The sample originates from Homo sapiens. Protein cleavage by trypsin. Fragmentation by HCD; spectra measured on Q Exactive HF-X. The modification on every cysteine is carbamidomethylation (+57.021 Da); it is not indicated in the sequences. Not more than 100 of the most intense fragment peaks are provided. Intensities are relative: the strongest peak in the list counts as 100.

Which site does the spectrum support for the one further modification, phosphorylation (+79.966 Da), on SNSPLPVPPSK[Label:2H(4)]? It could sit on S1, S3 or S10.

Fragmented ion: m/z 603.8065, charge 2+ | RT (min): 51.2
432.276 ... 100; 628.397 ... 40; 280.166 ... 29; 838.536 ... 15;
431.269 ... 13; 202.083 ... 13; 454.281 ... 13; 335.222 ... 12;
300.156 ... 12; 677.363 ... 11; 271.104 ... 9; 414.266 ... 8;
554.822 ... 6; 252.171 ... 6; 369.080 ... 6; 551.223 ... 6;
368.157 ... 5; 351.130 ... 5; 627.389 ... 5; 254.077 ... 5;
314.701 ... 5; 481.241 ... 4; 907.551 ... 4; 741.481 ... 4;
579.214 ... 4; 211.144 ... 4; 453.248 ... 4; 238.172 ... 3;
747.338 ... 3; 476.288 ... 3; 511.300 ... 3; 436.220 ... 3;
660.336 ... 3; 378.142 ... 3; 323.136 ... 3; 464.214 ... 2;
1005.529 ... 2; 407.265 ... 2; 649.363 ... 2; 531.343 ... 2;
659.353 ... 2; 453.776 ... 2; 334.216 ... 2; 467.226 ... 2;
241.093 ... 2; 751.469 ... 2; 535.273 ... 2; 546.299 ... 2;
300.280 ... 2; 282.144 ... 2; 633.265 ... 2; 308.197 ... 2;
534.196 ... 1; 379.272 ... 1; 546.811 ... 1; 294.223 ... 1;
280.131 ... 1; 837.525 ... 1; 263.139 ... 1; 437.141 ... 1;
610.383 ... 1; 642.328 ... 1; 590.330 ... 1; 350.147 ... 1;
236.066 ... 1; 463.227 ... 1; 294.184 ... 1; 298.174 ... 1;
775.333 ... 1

The modified residue is S3: SNS[Phospho]PLPVPPSK[Label:2H(4)]. The evidence from b(2) at 202.083 and y(9) at 1005.529 fits S3 and not S1. Fits S3, not S10: y(4) at 432.276, y(6) at 628.397 and y(8) at 838.536.

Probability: 99%
Marked peaks: b(2) at 202.083, PL internal at 211.144, y(2) at 238.172, b(3)-H3PO4 at 271.104, PPS internal at 282.144, PLP internal at 308.197, y(6) 2+ at 314.701, y(3) at 335.222, b(4)-H3PO4 at 368.157, b(3) at 369.080, S[Phospho]PL internal at 378.142, PLPV internal at 407.265, y(4)-H2O at 414.266, y(4) at 432.276, y(9)-H3PO4 2+ at 454.281, b(5)-H3PO4 at 481.241, y(10)-H3PO4 2+ at 511.300, y(5) at 531.343, a(5) at 551.223, p-H3PO4 2+ at 554.822, b(5) at 579.214, y(6)-H2O at 610.383, y(6) at 628.397, b(7)-H3PO4 at 677.363, y(7) at 741.481, a(7) at 747.338, b(7) at 775.333, y(8) at 838.536, y(9)-H3PO4 at 907.551, y(9) at 1005.529